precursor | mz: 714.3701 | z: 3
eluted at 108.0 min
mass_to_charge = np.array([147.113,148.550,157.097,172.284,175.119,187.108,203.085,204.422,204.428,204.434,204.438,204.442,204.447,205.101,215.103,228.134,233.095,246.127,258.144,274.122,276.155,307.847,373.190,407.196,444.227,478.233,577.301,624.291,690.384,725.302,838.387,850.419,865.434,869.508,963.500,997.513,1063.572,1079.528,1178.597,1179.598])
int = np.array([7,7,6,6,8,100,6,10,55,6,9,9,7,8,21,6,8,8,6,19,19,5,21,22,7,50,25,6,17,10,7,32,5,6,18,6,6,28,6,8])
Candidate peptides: {"DVMQNHLLQVLC(cam)LVAMEK": "almost certain, 99%"}
Modified residues: carbamidomethylation on C12
Chemical formula: C92H157N25O27S3
Mass error: +2.0 ppm
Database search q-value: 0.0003
Observed mass: 2140.088 Da
Order taken from the database: D1-V2, M3-H6, L8-Q9
Matched peaks:
- 147.11: y1
- 276.16: y2
- 407.20: y3
- 478.23: y4
- 577.30: y5
- 690.38: y6
- 850.42: y7
- 963.50: y8
- 215.10: b2
- 725.30: b6
- 838.39: b7
- 1079.53: b9
- 1178.60: b10
- 258.14: y2-18
- 187.11: a2
- 203.09: int AM
- 228.13: int QV
- 246.13: int LC(cam)-28
- 274.12: int LC(cam)
- 373.19: int VLC(cam)
- 444.23: int C(cam)LVA
- 1179.60: b10 M+1

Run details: Cleavage enzyme: trypsin. Mass spectrometer used: Q Exactive.